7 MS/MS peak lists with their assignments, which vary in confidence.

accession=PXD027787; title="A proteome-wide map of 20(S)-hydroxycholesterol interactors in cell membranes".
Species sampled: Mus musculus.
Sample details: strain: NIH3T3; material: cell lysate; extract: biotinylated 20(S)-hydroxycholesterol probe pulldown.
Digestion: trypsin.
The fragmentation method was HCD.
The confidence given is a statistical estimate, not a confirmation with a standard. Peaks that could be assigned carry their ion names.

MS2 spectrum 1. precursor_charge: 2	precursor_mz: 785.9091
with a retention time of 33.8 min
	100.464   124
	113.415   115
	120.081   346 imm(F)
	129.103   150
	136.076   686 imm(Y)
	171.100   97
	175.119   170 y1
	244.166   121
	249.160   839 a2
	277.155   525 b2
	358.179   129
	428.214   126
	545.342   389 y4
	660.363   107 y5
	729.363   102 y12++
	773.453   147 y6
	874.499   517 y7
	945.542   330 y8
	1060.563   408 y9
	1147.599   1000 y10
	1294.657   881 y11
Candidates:
1) LYFSDATLDKIER, very strong, 99%

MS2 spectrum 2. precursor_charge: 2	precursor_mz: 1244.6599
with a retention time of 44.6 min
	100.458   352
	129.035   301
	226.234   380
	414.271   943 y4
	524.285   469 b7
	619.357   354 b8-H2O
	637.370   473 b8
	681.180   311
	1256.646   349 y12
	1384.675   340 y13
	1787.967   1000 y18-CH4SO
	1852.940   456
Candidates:
1) GPAIGGALPGISIQGPEGNLQM(+15.99)PGIK, weak, 60%

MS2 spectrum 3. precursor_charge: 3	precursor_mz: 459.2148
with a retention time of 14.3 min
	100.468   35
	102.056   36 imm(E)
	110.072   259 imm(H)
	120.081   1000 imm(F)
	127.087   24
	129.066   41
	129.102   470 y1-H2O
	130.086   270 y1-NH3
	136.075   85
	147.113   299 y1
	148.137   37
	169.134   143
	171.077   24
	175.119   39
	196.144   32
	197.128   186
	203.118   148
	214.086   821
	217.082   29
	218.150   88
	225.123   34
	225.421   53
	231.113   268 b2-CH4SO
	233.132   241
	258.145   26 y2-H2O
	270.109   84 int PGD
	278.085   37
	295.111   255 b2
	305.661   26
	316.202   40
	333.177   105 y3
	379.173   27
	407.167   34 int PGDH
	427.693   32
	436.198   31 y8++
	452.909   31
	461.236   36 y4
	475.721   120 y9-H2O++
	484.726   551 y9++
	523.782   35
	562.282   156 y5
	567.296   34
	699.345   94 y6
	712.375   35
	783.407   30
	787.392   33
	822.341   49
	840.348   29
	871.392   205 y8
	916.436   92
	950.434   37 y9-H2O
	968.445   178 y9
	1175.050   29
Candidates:
1) FM(+15.99)LPGDHTQGEK, very strong, 99%

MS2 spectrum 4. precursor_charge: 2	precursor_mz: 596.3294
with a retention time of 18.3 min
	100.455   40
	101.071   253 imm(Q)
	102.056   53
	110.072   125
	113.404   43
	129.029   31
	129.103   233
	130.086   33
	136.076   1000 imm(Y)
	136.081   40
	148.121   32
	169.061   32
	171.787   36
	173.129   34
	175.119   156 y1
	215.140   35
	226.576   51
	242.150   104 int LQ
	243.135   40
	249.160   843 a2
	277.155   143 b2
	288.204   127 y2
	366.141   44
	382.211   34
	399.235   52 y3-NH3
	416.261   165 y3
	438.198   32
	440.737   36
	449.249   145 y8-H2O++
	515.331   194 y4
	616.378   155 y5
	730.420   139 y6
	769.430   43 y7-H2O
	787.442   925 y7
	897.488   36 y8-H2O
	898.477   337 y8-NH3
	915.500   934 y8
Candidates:
1) YLQGNTVQLR, very strong, 99%

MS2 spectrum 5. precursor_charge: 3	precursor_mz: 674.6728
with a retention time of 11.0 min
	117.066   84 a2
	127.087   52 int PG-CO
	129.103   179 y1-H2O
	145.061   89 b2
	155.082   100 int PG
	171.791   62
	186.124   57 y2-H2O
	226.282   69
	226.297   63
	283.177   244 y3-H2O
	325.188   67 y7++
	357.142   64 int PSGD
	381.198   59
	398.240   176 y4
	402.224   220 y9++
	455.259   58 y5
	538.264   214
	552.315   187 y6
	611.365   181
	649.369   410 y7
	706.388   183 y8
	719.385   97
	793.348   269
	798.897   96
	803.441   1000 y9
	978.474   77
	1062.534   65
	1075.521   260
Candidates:
1) GSPGKPGPQGPSGDPGPPGPPGK, strong, 90%

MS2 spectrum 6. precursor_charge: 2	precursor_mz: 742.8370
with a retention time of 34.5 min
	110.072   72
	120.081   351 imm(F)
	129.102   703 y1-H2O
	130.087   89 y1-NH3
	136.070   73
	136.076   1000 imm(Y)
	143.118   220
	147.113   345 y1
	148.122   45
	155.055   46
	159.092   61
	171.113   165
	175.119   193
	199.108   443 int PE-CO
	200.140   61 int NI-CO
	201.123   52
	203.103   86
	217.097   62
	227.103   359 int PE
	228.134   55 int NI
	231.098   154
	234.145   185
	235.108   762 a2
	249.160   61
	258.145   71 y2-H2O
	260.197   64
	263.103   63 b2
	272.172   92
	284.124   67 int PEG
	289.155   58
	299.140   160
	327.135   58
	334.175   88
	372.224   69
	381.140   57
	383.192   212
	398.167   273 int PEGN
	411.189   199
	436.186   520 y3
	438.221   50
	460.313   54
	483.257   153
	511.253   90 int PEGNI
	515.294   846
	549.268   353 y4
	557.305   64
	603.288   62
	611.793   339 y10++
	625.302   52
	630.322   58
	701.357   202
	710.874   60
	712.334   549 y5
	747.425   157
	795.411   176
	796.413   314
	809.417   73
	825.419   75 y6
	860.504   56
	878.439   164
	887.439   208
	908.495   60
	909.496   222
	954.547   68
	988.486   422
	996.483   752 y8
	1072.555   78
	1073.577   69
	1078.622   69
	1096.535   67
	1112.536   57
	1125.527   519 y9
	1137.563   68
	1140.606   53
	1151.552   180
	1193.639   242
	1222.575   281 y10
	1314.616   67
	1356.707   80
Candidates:
1) DFPEGNIYLC(+57.02)EK, very strong, 99%

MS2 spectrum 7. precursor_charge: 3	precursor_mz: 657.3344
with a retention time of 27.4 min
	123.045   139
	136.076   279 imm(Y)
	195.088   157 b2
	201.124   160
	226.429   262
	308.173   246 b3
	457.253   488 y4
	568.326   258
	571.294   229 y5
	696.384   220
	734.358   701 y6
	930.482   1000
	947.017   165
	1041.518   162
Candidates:
1) GHIFVQTDQPIYNPGQR, strong, 90%